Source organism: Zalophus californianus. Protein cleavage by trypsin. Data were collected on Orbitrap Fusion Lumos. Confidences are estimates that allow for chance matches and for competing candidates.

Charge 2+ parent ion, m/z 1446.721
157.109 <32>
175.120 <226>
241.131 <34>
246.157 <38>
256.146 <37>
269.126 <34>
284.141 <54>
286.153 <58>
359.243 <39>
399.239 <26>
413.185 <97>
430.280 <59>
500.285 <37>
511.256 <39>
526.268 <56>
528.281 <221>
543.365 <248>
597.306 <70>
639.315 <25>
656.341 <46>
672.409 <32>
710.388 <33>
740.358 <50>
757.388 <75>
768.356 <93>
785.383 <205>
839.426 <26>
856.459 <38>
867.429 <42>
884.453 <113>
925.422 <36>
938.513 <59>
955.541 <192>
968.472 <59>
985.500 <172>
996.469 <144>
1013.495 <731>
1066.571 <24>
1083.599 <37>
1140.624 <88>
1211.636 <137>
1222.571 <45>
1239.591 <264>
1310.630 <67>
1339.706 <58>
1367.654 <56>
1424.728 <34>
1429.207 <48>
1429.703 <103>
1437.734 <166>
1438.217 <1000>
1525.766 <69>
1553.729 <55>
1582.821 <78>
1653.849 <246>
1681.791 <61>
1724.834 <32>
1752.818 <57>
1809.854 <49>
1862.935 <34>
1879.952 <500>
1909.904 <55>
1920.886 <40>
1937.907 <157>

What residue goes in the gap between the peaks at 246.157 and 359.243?
The residue mass of leucine or isoleucine (L/I) is 113.084, which matches the gap of 113.086.

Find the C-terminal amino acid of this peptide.
R, arginine.

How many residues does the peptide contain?
Residue count: 25.

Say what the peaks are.
y1-H2O (157.109), y1 (175.120), y2 (246.157), int(PW-CO) (256.146), b2-NH3 (269.126), int(PW) (284.141), b2 (286.153), y3 (359.243), b3 (399.239), int(PWE) (413.185), y4 (430.280), a4 (500.285), b4-NH3 (511.256), int(PWEL) (526.268), b4 (528.281), y5 (543.365), int(PWELA) (597.306), b5-NH3 (639.315), b5 (656.341), y6 (672.409), int(PWELAL) (710.388), a6 (757.388), b6-NH3 (768.356), b6 (785.383), a7 (856.459), b7-NH3 (867.429), b7 (884.453), y8-NH3 (938.513), y8 (955.541), a8 (985.500), b8-NH3 (996.469), b8 (1013.495), y9-NH3 (1066.571), y9 (1083.599), y10 (1140.624), b10-NH3 (1222.571), b10 (1239.591), b11 (1310.630), b12 (1367.654), precursor-H2O^2 (1437.734), precursor-NH3^2 (1438.217), b13 (1553.729), y14 (1582.821), y15 (1653.849), b14 (1681.791), a15 (1724.834), b15 (1752.818), b16 (1809.854), y17-NH3 (1862.935), y17 (1879.952), a17 (1909.904), b17-NH3 (1920.886), b17 (1937.907)

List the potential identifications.
RELEQEVEPEAGWQAGQPWELALAR (high, 99%)

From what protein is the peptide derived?
Apolipoprotein E (APOE, Q7M2U7), residues 38 to 62.

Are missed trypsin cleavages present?
The peptide has 1, after R1.